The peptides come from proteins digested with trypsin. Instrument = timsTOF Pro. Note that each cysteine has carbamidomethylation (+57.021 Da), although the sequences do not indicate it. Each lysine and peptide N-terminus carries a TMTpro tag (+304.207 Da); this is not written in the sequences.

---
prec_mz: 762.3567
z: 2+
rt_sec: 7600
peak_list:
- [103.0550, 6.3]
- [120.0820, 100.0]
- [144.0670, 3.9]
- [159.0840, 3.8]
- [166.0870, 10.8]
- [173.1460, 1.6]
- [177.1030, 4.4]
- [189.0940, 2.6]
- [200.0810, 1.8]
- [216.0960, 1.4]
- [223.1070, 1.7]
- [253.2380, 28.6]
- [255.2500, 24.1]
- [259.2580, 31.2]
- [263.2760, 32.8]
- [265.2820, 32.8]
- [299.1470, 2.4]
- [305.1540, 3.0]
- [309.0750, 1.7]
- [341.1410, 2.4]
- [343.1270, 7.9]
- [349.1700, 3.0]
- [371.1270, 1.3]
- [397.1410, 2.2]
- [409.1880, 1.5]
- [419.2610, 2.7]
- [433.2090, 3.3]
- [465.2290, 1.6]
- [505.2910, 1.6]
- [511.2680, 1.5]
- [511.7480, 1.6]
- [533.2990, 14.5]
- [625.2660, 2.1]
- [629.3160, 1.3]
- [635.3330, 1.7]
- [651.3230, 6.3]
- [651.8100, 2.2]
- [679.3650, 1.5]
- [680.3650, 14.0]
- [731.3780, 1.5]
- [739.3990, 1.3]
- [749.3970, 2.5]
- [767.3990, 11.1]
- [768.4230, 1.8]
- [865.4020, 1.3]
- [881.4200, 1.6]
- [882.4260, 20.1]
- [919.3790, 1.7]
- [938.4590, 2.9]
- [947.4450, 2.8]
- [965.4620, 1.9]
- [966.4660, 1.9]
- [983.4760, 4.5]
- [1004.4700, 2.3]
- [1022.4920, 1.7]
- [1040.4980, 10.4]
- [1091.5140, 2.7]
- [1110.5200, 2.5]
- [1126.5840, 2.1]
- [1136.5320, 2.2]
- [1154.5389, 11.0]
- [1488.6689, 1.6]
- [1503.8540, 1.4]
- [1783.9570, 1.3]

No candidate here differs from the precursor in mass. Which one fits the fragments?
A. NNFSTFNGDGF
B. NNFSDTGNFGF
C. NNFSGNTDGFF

B, NNFSDTGNFGF. Matched b and y ions stand at 6 for A, 10 for B and 7 for C.

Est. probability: 99%
Peak labels:
mz,ion
120.0820,F immonium
882.4260,b5
533.2990,b2
680.3650,b3
767.3990,b4
1154.5389,b8
166.0870,y1
1040.4980,b7
983.4760,b6
419.2610,b1
749.3970,b4-H2O
1136.5320,b8-H2O
625.2660,y6-NH3
966.4660,b6-H2O isotope
965.4620,b6-H2O
223.1070,y2
1022.4920,b7-H2O
865.4020,b5-NH3